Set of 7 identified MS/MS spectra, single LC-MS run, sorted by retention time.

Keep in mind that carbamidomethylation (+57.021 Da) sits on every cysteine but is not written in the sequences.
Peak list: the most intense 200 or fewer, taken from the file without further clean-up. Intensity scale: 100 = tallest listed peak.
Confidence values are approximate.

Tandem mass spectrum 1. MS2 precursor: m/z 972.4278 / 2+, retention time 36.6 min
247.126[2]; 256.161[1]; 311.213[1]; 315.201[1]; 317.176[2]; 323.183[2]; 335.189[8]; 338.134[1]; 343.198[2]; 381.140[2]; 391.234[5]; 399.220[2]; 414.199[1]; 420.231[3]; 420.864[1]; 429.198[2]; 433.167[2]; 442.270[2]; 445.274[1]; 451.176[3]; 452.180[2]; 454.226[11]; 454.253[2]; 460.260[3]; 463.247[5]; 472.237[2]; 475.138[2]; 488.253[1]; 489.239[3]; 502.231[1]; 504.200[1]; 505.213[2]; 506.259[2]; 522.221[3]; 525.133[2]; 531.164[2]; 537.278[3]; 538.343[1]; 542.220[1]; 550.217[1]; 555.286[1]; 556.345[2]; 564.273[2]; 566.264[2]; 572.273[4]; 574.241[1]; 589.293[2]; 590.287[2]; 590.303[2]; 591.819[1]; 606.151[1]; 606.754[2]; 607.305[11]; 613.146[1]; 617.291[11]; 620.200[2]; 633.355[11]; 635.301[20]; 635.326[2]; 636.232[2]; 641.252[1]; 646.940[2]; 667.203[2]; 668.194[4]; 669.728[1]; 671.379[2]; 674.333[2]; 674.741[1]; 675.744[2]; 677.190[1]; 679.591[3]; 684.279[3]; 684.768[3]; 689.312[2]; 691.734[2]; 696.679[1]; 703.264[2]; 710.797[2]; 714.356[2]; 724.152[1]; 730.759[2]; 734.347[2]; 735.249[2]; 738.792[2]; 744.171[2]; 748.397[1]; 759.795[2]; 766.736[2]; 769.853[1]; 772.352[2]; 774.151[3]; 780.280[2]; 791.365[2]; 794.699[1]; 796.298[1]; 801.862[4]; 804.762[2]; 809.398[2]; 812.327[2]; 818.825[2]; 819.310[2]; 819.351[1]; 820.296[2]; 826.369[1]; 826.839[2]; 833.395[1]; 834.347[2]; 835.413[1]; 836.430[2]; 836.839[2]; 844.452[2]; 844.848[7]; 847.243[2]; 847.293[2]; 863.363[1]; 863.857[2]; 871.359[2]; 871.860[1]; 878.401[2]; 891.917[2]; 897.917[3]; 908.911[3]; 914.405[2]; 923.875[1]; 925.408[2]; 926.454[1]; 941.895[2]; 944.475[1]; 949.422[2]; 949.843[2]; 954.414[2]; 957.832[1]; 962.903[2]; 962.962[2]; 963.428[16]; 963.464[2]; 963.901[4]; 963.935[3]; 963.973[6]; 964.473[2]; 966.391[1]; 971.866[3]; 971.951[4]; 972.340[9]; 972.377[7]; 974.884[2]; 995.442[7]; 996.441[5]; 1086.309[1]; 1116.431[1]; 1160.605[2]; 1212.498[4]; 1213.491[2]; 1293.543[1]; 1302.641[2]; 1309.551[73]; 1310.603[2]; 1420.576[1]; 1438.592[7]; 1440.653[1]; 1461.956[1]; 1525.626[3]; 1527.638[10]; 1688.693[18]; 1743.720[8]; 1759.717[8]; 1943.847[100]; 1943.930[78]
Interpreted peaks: parent = 1943.847, y12 = 1309.551, b6 = 635.301, y15 = 1688.693, parent-18^2+ = 963.428, b6-18 = 617.291, y6 = 633.355, a6 = 607.305, y16 = 1759.717, y3 = 335.189, y13 = 1438.592, y15^2+ = 844.848, y9 = 995.442, y9 isotope = 996.441, y4 = 463.247, y11 = 1212.498, parent-17^2+ = 963.901, parent-18^2+ isotope = 963.935, y14 = 1525.626, y11 isotope = 1213.491, b5 = 506.259, b9 = 949.422, y3-18 = 317.176, y13-18^2+ = 710.797, b7-18 = 714.356, y11^2+ = 606.754, y16-18^2+ = 871.359, y13-18 = 1420.576, b3 = 256.161, b5-18 = 488.253, internal-DGLQ = 414.199, y8 = 835.413, y16-18^2+ isotope = 871.860
Sequence: AIAYSEPGCCSDGLQSTK (99%)
Source protein: Alpha-macroglobulin receptor-binding domain-containing protein (GSONMT00059249001, A0A060XVG8)
Measured neutral mass: 1942.841 Da

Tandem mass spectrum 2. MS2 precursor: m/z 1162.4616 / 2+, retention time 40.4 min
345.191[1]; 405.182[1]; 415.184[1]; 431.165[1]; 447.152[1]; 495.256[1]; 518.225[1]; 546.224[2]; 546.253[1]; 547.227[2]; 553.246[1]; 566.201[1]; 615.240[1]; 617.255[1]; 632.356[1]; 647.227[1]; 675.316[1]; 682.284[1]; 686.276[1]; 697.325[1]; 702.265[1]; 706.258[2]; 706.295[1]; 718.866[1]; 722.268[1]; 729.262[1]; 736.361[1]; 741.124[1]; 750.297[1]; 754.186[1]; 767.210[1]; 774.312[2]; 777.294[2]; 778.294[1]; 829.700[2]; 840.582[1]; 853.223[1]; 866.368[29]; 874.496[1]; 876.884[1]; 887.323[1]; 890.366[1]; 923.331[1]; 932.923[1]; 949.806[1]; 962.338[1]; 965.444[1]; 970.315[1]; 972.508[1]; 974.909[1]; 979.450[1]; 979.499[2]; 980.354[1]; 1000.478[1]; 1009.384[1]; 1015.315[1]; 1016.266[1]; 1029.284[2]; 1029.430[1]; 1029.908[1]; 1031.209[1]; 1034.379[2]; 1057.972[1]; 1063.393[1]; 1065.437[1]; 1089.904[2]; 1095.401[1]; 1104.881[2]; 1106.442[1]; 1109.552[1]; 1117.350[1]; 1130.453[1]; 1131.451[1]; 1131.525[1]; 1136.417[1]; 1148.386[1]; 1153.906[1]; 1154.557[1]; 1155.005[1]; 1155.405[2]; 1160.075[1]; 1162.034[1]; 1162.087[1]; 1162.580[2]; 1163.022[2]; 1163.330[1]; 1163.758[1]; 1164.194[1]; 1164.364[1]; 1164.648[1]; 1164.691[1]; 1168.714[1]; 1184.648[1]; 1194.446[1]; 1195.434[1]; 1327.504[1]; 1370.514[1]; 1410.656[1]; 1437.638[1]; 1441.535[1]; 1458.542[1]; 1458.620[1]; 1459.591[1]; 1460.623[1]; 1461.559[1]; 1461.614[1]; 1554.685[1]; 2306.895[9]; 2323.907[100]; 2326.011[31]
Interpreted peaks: parent = 2323.907, y7 = 866.368, b6 = 706.258, b7 = 777.294, b5 = 546.224, y13^2+ = 774.312, b7 isotope = 778.294, a5 = 518.225, y4 = 553.246, b4 = 447.152, y5 = 682.284, y8 = 1029.430, b11 = 1194.446, b13-17 = 1441.535, b13 = 1458.542, parent-64^2+ = 1130.453, y12 = 1460.623, y17^2+ = 974.909
Sequence: MDEAVCASDNTTYPSECVM[Oxidation]K (90%)
Measured neutral mass: 2322.909 Da

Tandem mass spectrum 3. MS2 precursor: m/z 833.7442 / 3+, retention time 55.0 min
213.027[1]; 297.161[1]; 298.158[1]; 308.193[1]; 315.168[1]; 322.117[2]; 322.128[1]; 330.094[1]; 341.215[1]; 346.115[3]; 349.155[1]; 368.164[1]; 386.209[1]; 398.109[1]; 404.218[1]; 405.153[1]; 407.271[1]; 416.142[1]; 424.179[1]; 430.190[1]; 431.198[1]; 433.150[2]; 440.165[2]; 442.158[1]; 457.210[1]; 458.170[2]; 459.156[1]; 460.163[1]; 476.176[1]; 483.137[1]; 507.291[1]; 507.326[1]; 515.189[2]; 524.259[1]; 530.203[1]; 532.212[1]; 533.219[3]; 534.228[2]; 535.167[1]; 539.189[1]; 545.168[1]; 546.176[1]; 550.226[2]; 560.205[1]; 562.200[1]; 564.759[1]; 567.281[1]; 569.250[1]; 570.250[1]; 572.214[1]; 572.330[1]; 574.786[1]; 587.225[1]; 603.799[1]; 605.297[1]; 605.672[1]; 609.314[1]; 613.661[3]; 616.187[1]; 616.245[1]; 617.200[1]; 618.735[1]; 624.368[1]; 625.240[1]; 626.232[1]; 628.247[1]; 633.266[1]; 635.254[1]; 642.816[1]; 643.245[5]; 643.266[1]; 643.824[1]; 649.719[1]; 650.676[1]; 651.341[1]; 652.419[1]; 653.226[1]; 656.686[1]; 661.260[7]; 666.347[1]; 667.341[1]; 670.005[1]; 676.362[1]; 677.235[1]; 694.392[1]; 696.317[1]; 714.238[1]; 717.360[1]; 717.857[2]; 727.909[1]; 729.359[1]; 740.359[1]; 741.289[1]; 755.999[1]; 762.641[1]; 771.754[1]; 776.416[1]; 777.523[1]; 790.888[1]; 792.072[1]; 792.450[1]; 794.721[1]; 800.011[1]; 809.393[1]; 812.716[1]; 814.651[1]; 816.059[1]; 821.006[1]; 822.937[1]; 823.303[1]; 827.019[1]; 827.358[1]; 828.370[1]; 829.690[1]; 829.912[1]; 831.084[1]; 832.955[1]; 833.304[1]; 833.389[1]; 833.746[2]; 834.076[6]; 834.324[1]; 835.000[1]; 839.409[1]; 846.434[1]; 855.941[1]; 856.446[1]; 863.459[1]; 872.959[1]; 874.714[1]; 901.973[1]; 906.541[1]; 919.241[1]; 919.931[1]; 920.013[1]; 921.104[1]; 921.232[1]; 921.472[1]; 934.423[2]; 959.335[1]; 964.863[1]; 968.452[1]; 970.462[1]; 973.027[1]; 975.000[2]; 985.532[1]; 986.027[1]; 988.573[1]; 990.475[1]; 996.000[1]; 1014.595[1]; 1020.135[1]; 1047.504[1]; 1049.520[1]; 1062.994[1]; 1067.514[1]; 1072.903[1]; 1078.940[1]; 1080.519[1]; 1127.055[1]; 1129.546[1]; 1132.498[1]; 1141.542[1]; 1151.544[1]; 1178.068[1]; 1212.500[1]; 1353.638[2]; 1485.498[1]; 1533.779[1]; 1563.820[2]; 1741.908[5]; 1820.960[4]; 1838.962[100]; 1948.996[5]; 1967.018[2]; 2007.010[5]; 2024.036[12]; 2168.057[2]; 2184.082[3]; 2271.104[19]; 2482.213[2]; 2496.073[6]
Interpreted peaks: y16 = 1838.962, y20 = 2271.104, y18 = 2024.036, b6 = 661.260, y15 = 1741.908, y18-17 = 2007.010, b6-18 = 643.245, y17-18 = 1948.996, y16-18 = 1820.960, y19 = 2184.082, internal-CGQ = 346.115, y17 = 1967.018, internal-SCGQ = 433.150, y17-18^2+ = 975.000, b5-18 = 515.189, parent^3+ = 833.746, b13 = 1353.638, y7 = 934.423, b4-18 = 458.170, a6 = 633.266, y4 = 567.281, y3 = 404.218, b10 = 1067.514, b7-17 = 741.289, y5 = 696.317, b9 = 968.452, y8 = 1047.504, internal-VTN = 315.168, y10^2+ = 609.314, y20-18^2+ = 1127.055, y8^2+ = 524.259, b4 = 476.176, y14^2+ = 822.937, y9-17 = 1129.546, b11-17 = 1151.544
Sequence: EVSCGQPPLVTNAVITHEYQEK (90%)
Source protein: Sushi domain-containing protein (LOC110509015, A0A8C7RRS6)
Measured neutral mass: 2498.211 Da

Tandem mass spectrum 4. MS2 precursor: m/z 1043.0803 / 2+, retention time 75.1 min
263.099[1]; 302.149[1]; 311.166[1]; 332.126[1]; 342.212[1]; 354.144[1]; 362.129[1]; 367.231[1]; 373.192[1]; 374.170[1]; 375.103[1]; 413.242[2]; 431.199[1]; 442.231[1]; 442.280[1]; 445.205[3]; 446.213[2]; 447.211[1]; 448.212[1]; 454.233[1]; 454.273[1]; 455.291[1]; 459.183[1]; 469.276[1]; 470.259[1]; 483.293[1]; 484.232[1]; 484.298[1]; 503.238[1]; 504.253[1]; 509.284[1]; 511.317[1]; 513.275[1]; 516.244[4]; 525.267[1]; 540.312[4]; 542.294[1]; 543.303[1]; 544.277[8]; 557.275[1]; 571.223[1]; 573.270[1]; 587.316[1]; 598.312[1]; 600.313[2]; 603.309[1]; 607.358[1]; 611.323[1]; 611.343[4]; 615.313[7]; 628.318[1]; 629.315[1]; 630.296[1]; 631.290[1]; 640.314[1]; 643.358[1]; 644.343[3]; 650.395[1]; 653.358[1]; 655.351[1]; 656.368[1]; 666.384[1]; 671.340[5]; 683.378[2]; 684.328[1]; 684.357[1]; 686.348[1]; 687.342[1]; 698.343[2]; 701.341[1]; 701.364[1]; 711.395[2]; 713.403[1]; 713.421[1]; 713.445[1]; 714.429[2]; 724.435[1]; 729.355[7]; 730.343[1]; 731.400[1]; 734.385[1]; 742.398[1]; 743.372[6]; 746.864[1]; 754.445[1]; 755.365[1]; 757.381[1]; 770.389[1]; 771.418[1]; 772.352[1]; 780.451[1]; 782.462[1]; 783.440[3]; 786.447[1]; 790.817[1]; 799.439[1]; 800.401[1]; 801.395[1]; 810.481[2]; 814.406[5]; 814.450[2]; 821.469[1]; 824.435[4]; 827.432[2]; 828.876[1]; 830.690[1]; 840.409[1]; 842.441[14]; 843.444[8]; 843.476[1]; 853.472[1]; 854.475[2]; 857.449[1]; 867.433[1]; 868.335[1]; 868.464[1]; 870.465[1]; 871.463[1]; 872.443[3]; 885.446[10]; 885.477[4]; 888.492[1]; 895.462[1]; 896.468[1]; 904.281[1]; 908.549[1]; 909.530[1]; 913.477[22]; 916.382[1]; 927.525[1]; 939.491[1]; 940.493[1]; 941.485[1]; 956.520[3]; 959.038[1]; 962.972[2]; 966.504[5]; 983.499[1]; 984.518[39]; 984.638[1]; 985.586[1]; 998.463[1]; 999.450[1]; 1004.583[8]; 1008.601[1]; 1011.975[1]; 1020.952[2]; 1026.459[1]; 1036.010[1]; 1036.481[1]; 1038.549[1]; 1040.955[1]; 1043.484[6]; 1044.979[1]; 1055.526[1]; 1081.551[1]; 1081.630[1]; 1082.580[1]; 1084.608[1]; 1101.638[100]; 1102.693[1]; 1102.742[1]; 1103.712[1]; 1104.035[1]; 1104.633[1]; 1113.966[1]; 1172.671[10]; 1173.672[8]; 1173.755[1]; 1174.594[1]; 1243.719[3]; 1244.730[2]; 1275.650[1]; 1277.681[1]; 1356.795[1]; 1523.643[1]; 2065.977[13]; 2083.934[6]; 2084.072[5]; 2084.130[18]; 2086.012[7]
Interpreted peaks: y10 = 1101.638, b11 = 984.518, b10 = 913.477, b9 = 842.441, y11 = 1172.671, b5 = 544.277, b9 isotope = 843.444, y9 = 1004.583, y11 isotope = 1173.672, b8 = 729.355, b6 = 615.313, b11-18 = 966.504, a10 = 885.477, b9-18 = 824.435, y12 = 1243.719, b4 = 445.205, a11 = 956.520, a9 = 814.450, y12 isotope = 1244.730, y7 = 810.481, y13 = 1356.795, y6 = 713.421, internal-MAV = 302.149, a8 = 701.364, internal-EMA = 332.126, b3 = 374.170, y10-17 = 1084.608, b10-18 = 895.462, a6 = 587.316, b10-18 isotope = 896.468
Sequence: LEMAVAGGLAAPPPPPIQTVR (99%)
Measured neutral mass: 2084.146 Da

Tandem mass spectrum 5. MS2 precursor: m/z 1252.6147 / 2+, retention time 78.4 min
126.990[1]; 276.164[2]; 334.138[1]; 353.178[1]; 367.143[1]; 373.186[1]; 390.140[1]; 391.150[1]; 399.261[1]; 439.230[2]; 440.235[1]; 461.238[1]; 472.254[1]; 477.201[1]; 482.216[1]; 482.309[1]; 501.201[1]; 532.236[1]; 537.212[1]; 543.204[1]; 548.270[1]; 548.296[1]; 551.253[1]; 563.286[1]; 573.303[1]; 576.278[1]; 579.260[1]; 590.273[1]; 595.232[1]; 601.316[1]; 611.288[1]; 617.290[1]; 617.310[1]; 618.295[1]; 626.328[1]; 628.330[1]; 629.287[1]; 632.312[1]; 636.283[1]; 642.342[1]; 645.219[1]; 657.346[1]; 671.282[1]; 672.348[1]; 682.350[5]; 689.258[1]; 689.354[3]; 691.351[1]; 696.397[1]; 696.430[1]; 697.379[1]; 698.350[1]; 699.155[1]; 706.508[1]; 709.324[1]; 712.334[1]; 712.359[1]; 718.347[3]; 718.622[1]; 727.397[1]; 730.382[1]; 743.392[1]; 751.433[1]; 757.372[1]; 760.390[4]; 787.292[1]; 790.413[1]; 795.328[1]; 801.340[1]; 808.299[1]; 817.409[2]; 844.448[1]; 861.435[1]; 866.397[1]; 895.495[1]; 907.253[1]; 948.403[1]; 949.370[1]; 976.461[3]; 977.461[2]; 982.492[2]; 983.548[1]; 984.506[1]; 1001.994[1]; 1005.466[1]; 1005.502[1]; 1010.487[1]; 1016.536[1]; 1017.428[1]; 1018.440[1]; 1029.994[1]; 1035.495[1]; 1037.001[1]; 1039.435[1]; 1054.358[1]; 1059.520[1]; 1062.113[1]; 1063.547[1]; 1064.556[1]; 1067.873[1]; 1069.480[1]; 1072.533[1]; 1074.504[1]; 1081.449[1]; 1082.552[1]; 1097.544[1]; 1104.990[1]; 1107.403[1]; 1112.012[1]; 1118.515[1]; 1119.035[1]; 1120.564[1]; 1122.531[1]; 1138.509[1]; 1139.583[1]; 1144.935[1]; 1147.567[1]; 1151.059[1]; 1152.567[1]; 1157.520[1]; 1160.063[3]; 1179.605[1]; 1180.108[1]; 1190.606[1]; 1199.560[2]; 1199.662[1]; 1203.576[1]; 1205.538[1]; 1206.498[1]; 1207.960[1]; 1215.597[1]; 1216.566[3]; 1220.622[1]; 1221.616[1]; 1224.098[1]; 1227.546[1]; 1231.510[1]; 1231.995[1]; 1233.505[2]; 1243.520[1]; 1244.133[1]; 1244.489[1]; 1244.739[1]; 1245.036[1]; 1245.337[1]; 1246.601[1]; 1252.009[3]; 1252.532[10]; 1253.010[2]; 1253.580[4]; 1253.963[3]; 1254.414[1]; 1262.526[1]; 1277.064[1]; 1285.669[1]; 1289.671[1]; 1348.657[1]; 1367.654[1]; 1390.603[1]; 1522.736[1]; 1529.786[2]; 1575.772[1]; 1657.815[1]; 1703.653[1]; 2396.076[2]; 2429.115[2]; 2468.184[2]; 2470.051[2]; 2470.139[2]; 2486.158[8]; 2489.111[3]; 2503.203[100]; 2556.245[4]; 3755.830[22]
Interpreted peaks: y6 = 682.350, b7 = 760.390, b6 = 689.354, b9 = 976.461, y3 = 439.230, y9 = 982.492, b9 isotope = 977.461, y2 = 276.164, y12 = 1285.669, b8 = 861.435, b13-18 = 1348.657, b15 = 1522.736, y3 isotope = 440.235, parent-64^2+ = 1220.622, b4 = 461.238, y10-18 = 1063.547, y11-18 = 1120.564, y22^2+ = 1152.567, y10-18 isotope = 1064.556
Sequence: LSM[Oxidation]IEVATDGSVFGVNSVGSVYTR (90%)
Measured neutral mass: 2503.215 Da

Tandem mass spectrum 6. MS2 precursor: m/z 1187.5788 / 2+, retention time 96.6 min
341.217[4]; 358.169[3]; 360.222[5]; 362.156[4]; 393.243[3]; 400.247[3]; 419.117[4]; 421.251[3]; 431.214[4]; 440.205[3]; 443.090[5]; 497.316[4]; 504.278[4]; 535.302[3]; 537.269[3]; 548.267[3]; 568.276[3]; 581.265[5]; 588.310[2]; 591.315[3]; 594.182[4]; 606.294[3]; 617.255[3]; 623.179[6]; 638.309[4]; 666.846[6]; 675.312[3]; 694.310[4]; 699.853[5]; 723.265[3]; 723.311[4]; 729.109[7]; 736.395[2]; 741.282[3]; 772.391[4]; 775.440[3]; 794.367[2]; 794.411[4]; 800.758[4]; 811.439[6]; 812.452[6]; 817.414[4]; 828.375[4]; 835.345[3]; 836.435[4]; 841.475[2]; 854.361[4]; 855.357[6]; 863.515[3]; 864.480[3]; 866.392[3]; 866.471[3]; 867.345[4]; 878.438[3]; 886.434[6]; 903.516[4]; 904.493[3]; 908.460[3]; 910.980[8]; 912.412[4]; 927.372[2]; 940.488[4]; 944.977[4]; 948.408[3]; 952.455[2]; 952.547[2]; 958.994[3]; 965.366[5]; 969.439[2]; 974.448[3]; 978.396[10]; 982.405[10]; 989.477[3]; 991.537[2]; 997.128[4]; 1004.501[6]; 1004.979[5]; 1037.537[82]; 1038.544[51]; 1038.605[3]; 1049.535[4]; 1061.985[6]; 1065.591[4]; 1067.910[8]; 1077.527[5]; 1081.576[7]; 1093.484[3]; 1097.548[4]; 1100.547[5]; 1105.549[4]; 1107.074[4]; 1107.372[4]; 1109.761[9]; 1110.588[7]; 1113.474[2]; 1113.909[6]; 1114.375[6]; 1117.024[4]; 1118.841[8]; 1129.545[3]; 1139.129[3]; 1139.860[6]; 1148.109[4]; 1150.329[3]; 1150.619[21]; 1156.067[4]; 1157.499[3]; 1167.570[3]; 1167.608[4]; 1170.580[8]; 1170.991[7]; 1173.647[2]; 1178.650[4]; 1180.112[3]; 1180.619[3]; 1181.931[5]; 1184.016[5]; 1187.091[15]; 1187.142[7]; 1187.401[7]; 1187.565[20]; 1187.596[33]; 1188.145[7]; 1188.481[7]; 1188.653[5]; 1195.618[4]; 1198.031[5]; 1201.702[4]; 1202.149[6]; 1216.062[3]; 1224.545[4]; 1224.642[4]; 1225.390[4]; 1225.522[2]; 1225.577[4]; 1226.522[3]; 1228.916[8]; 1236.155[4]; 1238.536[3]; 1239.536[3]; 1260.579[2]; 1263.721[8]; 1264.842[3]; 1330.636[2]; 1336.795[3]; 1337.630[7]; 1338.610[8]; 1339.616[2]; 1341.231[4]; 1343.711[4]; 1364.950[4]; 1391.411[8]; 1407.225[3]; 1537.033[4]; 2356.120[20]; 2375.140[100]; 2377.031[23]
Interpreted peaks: y8 = 1037.537, y8 isotope = 1038.544, y9 = 1150.619, b8 = 982.405, y10 = 1263.721, b11 = 1337.630, y6 = 811.439, b3 = 360.222, y7 = 940.488, y6-17 = 794.411, b10 = 1224.545, y4 = 535.302, b6-18 = 675.312, y3 = 421.251, b5 = 606.294, y18-17^2+ = 1129.545, b7-18 = 835.345
Sequence: VFIMDSCEELIPEYLNFVR (90%)
Measured neutral mass: 2373.143 Da

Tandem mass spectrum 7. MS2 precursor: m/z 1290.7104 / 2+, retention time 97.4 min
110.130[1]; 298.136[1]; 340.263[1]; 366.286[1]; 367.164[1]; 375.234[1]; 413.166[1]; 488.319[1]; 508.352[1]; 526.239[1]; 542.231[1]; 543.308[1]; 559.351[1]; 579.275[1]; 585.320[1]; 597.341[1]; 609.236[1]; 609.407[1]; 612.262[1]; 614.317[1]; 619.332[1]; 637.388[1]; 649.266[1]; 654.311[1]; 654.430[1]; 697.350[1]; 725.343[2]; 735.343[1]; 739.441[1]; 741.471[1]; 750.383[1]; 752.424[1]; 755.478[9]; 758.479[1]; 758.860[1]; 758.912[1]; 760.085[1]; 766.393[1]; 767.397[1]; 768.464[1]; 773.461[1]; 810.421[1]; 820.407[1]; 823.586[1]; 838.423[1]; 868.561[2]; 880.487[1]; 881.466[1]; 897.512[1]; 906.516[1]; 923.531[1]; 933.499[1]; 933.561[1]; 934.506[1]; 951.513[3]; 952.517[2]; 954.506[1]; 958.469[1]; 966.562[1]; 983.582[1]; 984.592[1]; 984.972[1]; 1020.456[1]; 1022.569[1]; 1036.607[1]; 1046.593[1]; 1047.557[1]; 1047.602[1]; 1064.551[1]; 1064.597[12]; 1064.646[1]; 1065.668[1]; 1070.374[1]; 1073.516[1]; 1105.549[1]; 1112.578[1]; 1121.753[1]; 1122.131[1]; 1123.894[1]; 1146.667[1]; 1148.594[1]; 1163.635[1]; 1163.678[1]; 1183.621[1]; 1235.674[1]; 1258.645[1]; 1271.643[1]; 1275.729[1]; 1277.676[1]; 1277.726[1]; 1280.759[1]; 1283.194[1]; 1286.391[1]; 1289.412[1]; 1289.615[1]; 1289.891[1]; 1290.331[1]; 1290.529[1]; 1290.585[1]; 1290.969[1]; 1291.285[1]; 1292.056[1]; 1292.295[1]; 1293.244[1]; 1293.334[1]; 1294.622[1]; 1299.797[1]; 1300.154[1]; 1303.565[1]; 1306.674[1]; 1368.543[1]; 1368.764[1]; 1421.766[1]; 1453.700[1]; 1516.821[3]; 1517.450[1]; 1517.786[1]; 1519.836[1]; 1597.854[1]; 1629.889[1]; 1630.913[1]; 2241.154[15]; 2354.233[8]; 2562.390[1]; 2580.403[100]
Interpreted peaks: parent = 2580.403, y20 = 2241.154, b10 = 1064.597, y7 = 755.478, y21 = 2354.233, y13 = 1516.821, b9 = 951.513, b9 isotope = 952.517, y8 = 868.561, b6 = 637.388, y5 = 559.351, b8 = 880.487, y10 = 1146.667, internal-PAEDQA = 612.262, internal-PAED = 413.166, y4 = 488.319, y3 = 375.234, b3 = 340.263, b10-18 = 1046.593, y20-17^2+ = 1112.578, y13^2+ = 758.912, y9 = 983.582, a10 = 1036.607, b9-18 = 933.499, b5 = 508.352, y9-17 = 966.562, b7 = 752.424, b10-18 isotope = 1047.602, internal-PLCYD = 649.266, b10-17 = 1047.557, y14 = 1629.889, y9 isotope = 984.592, y11 = 1306.674, b9-18 isotope = 934.506
Sequence: LLLPAEDQALPLCYDIPVALSLR (90%)
Source protein: Inter-alpha-trypsin inhibitor heavy chain H3-like (LOC110528433, A0A8C7NZF6)
Measured neutral mass: 2579.406 Da

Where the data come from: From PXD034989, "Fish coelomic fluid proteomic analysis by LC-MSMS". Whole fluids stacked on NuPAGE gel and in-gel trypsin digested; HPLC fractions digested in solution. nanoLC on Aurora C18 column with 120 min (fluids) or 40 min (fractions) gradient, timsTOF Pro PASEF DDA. Digestion was done with trypsin. Instrument for these spectra: timsTOF Pro.